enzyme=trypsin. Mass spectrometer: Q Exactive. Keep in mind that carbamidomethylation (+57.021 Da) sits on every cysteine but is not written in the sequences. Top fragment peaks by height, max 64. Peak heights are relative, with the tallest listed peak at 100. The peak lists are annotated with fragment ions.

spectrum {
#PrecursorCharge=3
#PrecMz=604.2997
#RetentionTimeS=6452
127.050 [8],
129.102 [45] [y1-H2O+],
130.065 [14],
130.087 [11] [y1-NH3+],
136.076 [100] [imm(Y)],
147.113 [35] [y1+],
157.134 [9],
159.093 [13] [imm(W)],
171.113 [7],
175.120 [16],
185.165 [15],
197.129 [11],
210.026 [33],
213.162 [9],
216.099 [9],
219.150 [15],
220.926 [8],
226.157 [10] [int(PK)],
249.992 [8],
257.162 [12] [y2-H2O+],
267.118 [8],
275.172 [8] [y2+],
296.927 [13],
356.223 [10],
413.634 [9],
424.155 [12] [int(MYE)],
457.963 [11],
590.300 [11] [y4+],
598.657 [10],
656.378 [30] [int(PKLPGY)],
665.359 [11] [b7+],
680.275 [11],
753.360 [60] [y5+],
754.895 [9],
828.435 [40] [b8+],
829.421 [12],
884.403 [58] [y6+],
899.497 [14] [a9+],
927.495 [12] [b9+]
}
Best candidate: GDPKLPGYVMYEWQK [99%]
Modified residues: none
Chemical formula: C85H123N19O23S
Monoisotopic mass: 1809.8760 Da
Precursor mass error: +0.7 ppm
Intensity explained: 65%
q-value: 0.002
Neutral mass: 1809.877 Da
Order not shown by the fragments: G1-G7, E12-W13